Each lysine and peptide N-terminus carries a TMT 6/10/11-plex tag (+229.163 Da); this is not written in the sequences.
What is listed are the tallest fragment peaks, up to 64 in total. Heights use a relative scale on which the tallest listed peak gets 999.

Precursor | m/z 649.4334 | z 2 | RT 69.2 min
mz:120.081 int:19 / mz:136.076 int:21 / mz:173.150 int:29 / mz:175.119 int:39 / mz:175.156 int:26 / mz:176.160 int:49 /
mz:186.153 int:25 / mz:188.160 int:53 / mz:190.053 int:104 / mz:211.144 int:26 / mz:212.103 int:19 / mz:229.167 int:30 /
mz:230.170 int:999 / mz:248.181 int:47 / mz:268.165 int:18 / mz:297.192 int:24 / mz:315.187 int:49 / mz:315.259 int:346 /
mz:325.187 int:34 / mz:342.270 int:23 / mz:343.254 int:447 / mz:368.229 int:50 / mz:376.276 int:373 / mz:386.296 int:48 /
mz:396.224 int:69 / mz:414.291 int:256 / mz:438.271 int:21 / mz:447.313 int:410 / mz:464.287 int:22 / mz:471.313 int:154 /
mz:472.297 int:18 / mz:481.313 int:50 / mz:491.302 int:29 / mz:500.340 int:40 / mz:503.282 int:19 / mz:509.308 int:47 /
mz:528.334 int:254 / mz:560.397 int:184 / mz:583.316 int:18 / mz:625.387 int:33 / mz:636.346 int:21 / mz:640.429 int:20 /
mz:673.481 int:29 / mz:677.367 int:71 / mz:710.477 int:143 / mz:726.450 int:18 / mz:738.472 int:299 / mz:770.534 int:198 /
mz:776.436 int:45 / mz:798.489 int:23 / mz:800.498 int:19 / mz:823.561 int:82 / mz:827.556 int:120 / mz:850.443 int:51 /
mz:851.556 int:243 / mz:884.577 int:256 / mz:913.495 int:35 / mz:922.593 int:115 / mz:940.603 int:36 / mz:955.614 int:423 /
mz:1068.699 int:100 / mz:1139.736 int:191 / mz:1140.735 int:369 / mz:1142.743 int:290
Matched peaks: internal PL = 211.144, internal GGP = 212.103, cleaved tag = 230.170, internal GPL = 268.165, a1 = 315.259, internal GGPL = 325.187, b1 = 343.254, y1 = 376.276, a2 = 386.296, b2 = 414.291, y2 = 447.313, b3 = 471.313, a4 = 500.340, b4 = 528.334, y3 = 560.397, b5 = 625.387, precursor-18(2+) = 640.429, y4 = 673.481, a6 = 710.477, b6 = 738.472, y5 = 770.534, a7 = 823.561, y6 = 827.556, b7 = 851.556, y7 = 884.577, b8 = 922.593, y8 = 955.614
Proposed sequence: IAGGPLIAK
Estimated confidence: 99%
Modified residues: only the fixed ones
Calculated mass: 1296.8535 Da
Mass error: -1.0 ppm
Explained intensity: 72%
Bonds covered: 8 of 8
Neutral mass: 1296.852 Da

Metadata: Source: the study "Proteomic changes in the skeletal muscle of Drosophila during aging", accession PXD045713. The sample derives from Drosophila melanogaster. Recorded for this sample: run type: fraction series; strain: w1118; material: thorax (skeletal muscle), male; mixed conditions: age 1 week and 8 weeks; fraction: 11. For digestion, trypsin was used. For these measurements the instrument was Orbitrap Fusion and fragmentation was done by HCD.